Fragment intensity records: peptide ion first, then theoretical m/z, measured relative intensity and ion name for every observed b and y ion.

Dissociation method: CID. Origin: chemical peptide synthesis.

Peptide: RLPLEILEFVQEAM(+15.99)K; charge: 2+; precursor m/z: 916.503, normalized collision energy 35
605.863	200	b10++
609.372	400	b5+
721.355	200	y6+
722.456	400	b6+
734.414	400	b12++
769.932	400	b13++
781.910	200	y13++
835.540	400	b7+
868.423	400	y7+
964.583	799	b8+
1110.550	200	y9+
1111.651	599	b9+
1210.719	999	b10+
1338.778	400	b11+
1467.821	599	b12+
1538.858	400	b13+

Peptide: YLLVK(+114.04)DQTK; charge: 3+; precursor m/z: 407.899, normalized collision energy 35
147.113	30	y1+
248.160	30	y2+
277.155	290	b2+
366.226	30	b5++
367.196	310	y5++
376.219	40	y3+
390.239	120	b3+
416.730	150	y6++
423.740	10	b6++
473.272	999	y7++
489.307	60	b4+
491.246	130	y4+
529.814	140	y8++
733.384	60	y5+

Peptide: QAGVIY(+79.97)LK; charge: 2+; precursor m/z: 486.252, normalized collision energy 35
147.113	20	y1+
200.103	40	b2+
260.197	90	y2+
356.193	90	b4+
358.193	20	y5++
386.704	60	y6++
469.277	50	b5+
503.227	490	y3+
616.311	999	y4+
712.307	10	b6+
715.379	30	y5+
772.400	130	y6+
825.391	10	b7+
843.438	20	y7+

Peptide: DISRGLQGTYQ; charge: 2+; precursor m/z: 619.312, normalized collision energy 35
229.118	20	b2+
310.140	459	y2+
316.150	20	b3+
411.187	41	y3+
464.746	31	b9++
468.209	520	y4+
472.251	112	b4+
505.257	347	y9++
529.273	31	b5+
546.278	163	b10++
561.799	41	y10++
596.267	306	y5+
642.357	357	b6+
709.352	10	y6+
766.373	82	y7+
770.416	999	b7+
827.437	122	b8+
922.474	31	y8+
928.485	703	b9+
1009.506	163	y9+
1091.548	754	b10+

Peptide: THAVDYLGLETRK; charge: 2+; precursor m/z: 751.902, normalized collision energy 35
239.114	330	b2+
303.214	50	y2+
310.151	450	b3+
404.262	380	y3+
409.219	180	b4+
429.211	10	b8++
485.753	20	b9++
490.282	30	y8++
524.246	350	b5+
533.304	190	y4+
547.796	20	y9++
550.275	30	b10++
597.330	50	y10++
632.848	430	y11++
646.388	90	y5+
678.849	500	b12++
687.310	639	b6+
701.378	420	y12++
703.410	719	y6+
800.394	400	b7+
816.494	340	y7+
857.415	70	b8+
970.499	190	b9+
979.557	879	y8+
1094.584	689	y9+
1099.542	260	b10+
1193.652	509	y10+
1200.589	20	b11+
1264.690	999	y11+
1356.691	50	b12+

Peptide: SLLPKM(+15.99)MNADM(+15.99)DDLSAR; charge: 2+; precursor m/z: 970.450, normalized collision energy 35
446.272	80	y4+
561.299	60	y5+
676.326	20	y6+
701.276	10	y12++
765.323	20	y13++
804.359	20	b14++
813.850	619	y14++
823.361	50	y7+
870.392	110	y15++
926.934	30	y16++
938.388	999	y8+
1117.538	20	b10+
1254.509	30	y11+
1379.600	30	b12+
1401.544	40	y12+
1494.627	20	b13+
1626.692	30	y14+

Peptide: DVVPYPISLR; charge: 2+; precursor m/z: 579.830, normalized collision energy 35
215.103	200	b2+
314.171	300	b3+
375.235	10	y3+
423.248	420	y7++
472.782	320	y8++
585.372	50	y5+
845.488	999	y7+
944.556	30	y8+

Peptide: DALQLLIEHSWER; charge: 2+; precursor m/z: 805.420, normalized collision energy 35
300.155	110	b3+
428.214	80	b4+
478.733	20	y7++
490.241	80	y3+
535.275	20	y8++
541.298	280	b5+
560.803	20	b10++
577.273	330	y4+
591.817	80	y9++
654.382	260	b6+
655.846	140	y10++
712.388	270	y11++
714.332	659	y5+
747.907	270	y12++
767.466	130	b7+
843.374	979	y6+
896.509	110	b8+
956.458	999	y7+
1033.568	130	b9+
1069.542	889	y8+
1120.600	110	b10+
1182.627	480	y9+
1306.679	30	b11+
1310.685	90	y10+
1435.722	100	b12+

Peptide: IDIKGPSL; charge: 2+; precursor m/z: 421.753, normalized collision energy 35
132.102	30	y1+
219.134	30	y2+
229.118	430	b2+
307.697	20	y6++
316.187	10	y3+
342.202	80	b3+
356.205	40	b7++
373.208	130	y4+
470.297	40	b4+
501.303	260	y5+
614.387	999	y6+
624.372	20	b6+
711.404	140	b7+
729.414	370	y7+

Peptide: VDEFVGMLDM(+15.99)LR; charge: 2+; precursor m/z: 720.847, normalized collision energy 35
215.103	10	b2+
288.203	30	y2+
344.145	60	b3+
435.238	50	y3+
475.744	30	y8++
491.214	240	b4+
549.278	20	y9++
550.265	310	y4+
590.282	370	b5+
613.799	90	y10++
647.304	70	b6+
663.349	300	y5+
671.312	20	y11++
778.344	150	b7+
794.390	140	y6+
851.411	999	y7+
891.428	170	b8+
950.480	230	y8+
1006.455	50	b9+
1097.548	90	y9+
1153.490	30	b10+
1226.591	20	y10+
1266.574	90	b11+

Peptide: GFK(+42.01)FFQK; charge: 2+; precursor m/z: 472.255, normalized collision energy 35
147.113	110	y1+
205.097	210	b2+
275.171	100	y2+
370.211	569	y5++
375.203	829	b3+
422.240	210	y3+
443.745	70	y6++
522.271	130	b4+
569.308	999	y4+
669.340	190	b5+
739.414	939	y5+
797.398	430	b6+

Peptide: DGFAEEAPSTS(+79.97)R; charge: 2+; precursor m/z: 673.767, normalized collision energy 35
320.124	150	b3+
342.117	30	y2+
391.161	140	b4+
414.168	30	y7++
443.165	60	y3+
478.690	40	y8++
514.208	70	y9++
520.204	200	b5+
530.197	150	y4+
587.742	120	y10++
616.253	220	y11++
627.250	999	y5+
649.246	350	b6+
698.287	549	y6+
720.284	629	b7+
817.336	60	b8+
827.329	180	y7+
904.368	30	b9+
956.372	160	y8+
1005.416	20	b10+
1027.409	250	y9+
1174.478	10	y10+